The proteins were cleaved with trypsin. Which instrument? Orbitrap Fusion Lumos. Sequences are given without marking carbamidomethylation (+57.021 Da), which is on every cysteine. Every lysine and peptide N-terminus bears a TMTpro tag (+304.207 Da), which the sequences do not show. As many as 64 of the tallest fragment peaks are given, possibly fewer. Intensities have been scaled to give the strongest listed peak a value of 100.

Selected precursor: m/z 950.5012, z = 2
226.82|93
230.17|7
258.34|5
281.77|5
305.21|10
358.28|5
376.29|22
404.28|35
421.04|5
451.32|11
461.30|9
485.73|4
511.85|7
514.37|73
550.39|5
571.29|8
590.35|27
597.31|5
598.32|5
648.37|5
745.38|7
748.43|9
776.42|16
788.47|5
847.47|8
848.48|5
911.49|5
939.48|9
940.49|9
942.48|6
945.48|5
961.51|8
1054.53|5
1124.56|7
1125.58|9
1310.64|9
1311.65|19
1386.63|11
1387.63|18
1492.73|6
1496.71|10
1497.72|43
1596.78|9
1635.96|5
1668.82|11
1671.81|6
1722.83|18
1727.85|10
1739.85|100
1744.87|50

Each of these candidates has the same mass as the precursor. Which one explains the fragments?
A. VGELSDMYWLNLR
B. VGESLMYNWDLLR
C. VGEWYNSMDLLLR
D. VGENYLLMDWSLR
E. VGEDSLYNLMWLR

Answer: C
Count the b and y ions that match: 5 for A, 5 for B, 12 for C, 5 for D and 6 for E.

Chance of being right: 99%
Fragment assignments:
mz,ion
514.37,y4
847.47,y7
961.51,y8
1124.56,y9
1310.64,y10
1496.71,y12
404.28,b1
461.30,b2
590.35,b3
776.42,b4
939.48,b5
1386.63,b9
376.29,a1
748.43,a4
911.49,a5
305.21,cleaved tag
940.49,b5 iso1
1387.63,b9 iso1